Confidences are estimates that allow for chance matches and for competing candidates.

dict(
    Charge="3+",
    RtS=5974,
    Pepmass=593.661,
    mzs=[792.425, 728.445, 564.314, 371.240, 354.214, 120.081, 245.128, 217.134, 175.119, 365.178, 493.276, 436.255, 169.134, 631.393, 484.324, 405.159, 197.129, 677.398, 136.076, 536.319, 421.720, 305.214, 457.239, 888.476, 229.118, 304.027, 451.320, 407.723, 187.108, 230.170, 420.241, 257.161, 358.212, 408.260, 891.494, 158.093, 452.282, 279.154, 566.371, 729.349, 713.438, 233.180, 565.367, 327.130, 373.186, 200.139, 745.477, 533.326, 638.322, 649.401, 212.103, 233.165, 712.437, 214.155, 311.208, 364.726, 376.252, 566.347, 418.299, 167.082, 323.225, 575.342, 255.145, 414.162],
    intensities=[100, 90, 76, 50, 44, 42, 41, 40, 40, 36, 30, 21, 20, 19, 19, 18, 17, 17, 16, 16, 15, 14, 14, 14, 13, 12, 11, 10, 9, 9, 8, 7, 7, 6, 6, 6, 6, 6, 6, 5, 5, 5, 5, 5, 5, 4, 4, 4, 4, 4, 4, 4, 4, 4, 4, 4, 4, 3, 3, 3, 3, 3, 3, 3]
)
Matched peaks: 175.119 -> y1 +R, 371.240 -> y3 +PV, 484.324 -> y4 +I, 631.393 -> y5 +F, 728.445 -> y6 +P, 364.726 -> y6^2, 888.476 -> y7 +C(+57.02), 436.255 -> b1 +(+304.21)-M, 493.276 -> b2 +G, 564.314 -> b3 +A, 677.398 -> b4 +L, 792.425 -> b5 +D, 891.494 -> b6 +V, 158.093 -> y1-17, 257.161 -> y2-17, 354.214 -> y3-17, 408.260 -> a1, 536.319 -> a3, 649.401 -> a4, 169.134 -> int. PV-28, 197.129 -> int. PV, 217.134 -> int. PF-28, 229.118 -> int. LD, 245.128 -> int. PF, 358.212 -> int. PFI, 405.159 -> int. C(+57.02)PF, 120.081 -> F immonium, 305.214 -> whole tag
Leading candidate: (+304.21)-MGALDVC(+57.02)PFIPVR
Match confidence: 0.99
Elemental formula: C74[13C]7H132N18[15N]2O20S2
Calculated mass: 1777.9544 Da
Intensity explained: 76%
Backbone bonds with an ion: 11 of 12
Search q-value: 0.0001
Protein's organism: Rattus norvegicus
Neutral mass: 1777.961 Da

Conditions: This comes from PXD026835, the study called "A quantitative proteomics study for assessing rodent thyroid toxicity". Sample from Rattus norvegicus. Experimental condition: strain: Wistar (RjHan:WI), male; material: liver; fraction: 2. Protease for the digest: trypsin. How were the spectra acquired? On Q Exactive HF, using HCD.